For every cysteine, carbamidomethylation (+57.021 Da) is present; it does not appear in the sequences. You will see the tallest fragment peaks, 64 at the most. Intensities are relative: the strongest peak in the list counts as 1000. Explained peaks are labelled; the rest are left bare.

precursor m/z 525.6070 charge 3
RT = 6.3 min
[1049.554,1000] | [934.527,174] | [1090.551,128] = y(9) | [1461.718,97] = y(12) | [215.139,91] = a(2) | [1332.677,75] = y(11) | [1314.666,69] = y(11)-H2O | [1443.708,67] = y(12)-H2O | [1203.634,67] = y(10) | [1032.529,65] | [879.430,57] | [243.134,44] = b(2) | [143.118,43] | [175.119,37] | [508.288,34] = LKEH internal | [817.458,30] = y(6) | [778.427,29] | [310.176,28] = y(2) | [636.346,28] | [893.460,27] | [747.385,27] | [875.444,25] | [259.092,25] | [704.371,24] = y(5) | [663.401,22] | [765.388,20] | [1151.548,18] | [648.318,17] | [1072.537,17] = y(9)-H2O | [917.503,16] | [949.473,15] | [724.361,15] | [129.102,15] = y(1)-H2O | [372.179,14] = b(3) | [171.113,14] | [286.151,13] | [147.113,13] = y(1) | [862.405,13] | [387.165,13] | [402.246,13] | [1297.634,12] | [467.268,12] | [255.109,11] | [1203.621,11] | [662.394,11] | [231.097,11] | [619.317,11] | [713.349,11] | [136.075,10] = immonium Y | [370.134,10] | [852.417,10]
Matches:
#1 IEELGSELKEHYK: 99%
Formula: C70H111N17O24 | Monoisotopic mass: 1573.7988 Da | Mass error: +0.2 ppm | Intensity explained: 31% | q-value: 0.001 | Order taken from the database: G5-E7, K9-H11

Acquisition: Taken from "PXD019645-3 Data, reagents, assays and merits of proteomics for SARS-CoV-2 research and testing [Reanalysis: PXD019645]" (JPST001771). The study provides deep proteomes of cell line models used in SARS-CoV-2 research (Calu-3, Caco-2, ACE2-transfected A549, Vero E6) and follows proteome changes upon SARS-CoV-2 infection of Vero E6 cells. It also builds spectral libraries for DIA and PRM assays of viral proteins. The sample: material: cells. The proteins were cleaved with trypsin. Acquired on Orbitrap Fusion Lumos.